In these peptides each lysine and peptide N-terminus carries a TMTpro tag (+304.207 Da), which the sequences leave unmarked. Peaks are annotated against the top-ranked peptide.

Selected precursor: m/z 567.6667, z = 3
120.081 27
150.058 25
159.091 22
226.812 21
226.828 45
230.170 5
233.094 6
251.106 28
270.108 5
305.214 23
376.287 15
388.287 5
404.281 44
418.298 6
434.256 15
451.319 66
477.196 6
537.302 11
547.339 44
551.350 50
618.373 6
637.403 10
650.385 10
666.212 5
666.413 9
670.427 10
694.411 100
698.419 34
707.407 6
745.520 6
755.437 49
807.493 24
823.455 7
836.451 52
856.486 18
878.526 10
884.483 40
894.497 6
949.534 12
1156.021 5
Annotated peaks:
* 451.319 = y1
* 637.403 = y2
* 823.455 = y4
* 894.497 = y5
* 434.256 = b1
* 547.339 = b2
* 694.411 = b3
* 807.493 = b4
* 878.526 = b5
* 666.413 = a3
* 120.081 = F immonium
* 159.091 = W immonium
* 305.214 = whole tag
Best candidate: ELFLAEGWK
Probability correct: 0.99
Lower-ranked matches: none in contention
Modifications: only the fixed ones
Molecular formula: C69[13C]14H127N13[15N]4O20
Mass error: -0.7 ppm
Intensity explained: 41%
Backbone bonds with an ion: 7 of 8
Source protein: Cis/trans isomerase (cti, Q6MMH8)
Protein's organism: Bdellovibrio bacteriovorus
Order not fixed by the main ion series: E6-G7

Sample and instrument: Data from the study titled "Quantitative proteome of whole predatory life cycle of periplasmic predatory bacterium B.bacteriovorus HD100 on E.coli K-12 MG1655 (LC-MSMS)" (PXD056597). The analysed material came from Bdellovibrio bacteriovorus HD100. Recorded for this sample: strain: HD100 and K-12 MG1655; material: cell pellet; genotype: wild type; medium: Ca/HEPES buffer. Proteolytic enzyme: trypsin. Data were collected on Orbitrap Fusion Lumos.